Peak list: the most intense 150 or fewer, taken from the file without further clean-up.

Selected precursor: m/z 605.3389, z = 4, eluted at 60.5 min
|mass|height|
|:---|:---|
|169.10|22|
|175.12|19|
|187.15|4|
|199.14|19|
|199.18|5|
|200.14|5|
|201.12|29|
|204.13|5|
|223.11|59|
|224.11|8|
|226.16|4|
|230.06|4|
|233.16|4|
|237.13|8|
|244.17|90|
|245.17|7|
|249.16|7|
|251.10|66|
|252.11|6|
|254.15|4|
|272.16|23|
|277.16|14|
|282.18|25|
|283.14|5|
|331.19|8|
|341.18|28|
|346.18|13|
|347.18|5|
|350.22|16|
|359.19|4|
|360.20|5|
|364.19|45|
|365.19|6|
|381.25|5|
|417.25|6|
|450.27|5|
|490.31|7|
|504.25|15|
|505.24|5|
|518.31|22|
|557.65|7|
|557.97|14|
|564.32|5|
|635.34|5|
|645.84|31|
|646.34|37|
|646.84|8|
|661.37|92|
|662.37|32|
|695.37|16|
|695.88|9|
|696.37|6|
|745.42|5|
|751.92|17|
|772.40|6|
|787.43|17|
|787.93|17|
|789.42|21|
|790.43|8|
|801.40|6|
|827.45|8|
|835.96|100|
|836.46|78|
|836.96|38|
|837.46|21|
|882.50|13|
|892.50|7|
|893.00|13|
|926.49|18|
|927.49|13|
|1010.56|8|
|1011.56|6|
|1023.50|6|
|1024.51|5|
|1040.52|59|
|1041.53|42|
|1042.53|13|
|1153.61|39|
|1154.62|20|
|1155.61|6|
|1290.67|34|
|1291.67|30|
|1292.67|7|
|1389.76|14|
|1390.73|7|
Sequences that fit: {"[Carbamidomethyl]-TLSYLLPAIVHINHQPFLER": "low, 60%", "something unlisted": "low, 40%"}
Marked peaks: y_14++ at 835.96, y_5+ at 661.37, a_2+ at 244.17, y_14++ M+1 at 836.46, internal-SY at 251.10, y_8+ at 1040.52, internal-SY-CO at 223.11, internal-LSY at 364.19, y_8+ M+1 at 1041.53, y_9+ at 1153.61, y_14++ M+2 at 836.96, y_10++ M+1 at 646.34, y_10+ at 1290.67, y_5+ M+1 at 662.37, y_10++ at 645.84, y_10+ M+1 at 1291.67, internal-LS at 201.12, b_3-H2O+ at 341.18, internal-LPA at 282.18, b_2+ at 272.16, internal-PA at 169.10, internal-PAIVH at 518.31, y_14++ M+3 at 837.46, y_6+ at 789.42, y_9+ M+1 at 1154.62, y_1+ at 175.12, y_7+ at 926.49, y_12++ at 751.92, y_13++ M+1 at 787.93, y_13++ at 787.43, y_11++ at 695.37, internal-IVH at 350.22, b_4-H2O+ at 504.25, internal-YL at 277.16, internal-LSY-H2O at 346.18, y_15++ M+1 at 893.00, y_7+ M+1 at 927.49, y_8+ M+2 at 1042.53, y_11++ M+1 at 695.88, y_10++ M+2 at 646.84, internal-VH at 237.13, internal-SY-CO M+1 at 224.11, y_14-NH3++ at 827.45, y_5++ at 331.19, y_6+ M+1 at 790.43, a_2+ M+1 at 245.17, y_14+++ at 557.65, internal-YL-CO at 249.16, y_15++ at 892.50, y_10+ M+2 at 1292.67, internal-SY M+1 at 252.11, y_3+ at 417.25, internal-LSY M+1 at 365.19, y_9+ M+2 at 1155.61, y_6-NH3+ at 772.40, y_8-NH3+ at 1023.50, y_8-NH3+ M+1 at 1024.51, b_5+ at 635.34, y_4+ at 564.32, internal-PAIV at 381.25, internal-LSY-H2O M+1 at 347.18, b_2-H2O+ at 254.15, b_3+ at 359.19

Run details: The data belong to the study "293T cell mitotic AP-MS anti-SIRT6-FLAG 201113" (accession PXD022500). The sample under study is from Homo sapiens. Recorded for this sample: strain: HEK293T; material: cells; treatment: paclitaxel (mitotic arrest); time: mitosis; medium: DMEM with 10% fetal bovine serum; extract: anti-FLAG immunoprecipitation, in-gel digest. Cleaved with trypsin. For these measurements the instrument was Q Exactive HF and fragmentation was done by HCD.